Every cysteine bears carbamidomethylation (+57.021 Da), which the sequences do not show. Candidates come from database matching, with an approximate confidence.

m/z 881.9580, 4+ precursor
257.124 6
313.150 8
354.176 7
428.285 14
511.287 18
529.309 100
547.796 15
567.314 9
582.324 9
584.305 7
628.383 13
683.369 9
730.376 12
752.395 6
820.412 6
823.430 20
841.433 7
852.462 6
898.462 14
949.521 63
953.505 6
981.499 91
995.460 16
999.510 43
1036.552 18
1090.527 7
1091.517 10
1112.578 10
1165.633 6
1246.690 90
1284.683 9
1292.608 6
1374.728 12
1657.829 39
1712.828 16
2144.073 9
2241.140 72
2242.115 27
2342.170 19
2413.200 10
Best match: VPSQVATSAGTLATPAGQEQQQQPLSPSHVPGTVR
Estimated probability: 0.98
Modified residues: none
Matched intensity: 79%
Bonds covered: 17 of 34
Taxon: Verticillium dahliae
Precursor neutral mass: 3523.803 Da
Labelled peaks: 529.31 y5+ | 628.38 y6+ | 852.46 y8+ | 949.52 y9+ | 1036.55 y10+ | 1246.69 y12+ | 1374.73 y13+ | 2144.07 y20+ | 2241.14 y21+ | 2342.17 y22+ | 2413.20 y23+ | 511.29 b5+ | 582.32 b6+ | 683.37 b7+ | 841.43 b9+ | 898.46 b10+ | 999.51 b11+ | 1112.58 b12+ | 1284.68 b14+ | 752.40 b8-H2O+ | 823.43 b9-H2O+ | 981.50 b11-H2O+ | 1165.63 b13-H2O+ | 257.12 int. QQ | 313.15 int. PSQ | 354.18 int. QQP | 584.31 int. PSQVAT

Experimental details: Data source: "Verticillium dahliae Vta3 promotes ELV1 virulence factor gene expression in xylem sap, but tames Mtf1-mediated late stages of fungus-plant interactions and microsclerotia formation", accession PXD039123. The sample is from Verticillium dahliae JR2. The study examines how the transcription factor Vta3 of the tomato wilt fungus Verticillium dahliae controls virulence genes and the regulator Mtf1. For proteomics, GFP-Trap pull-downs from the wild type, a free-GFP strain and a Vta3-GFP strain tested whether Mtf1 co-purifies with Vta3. Recorded for this sample: strain: JR2; material: mycelium; medium: potato dextrose medium; time: 5 days growth; extract: GFP-Trap pull-down eluate. Cleaved with trypsin. Instrument used: Q Exactive HF. Note that fragments of known charge are reported as if singly charged.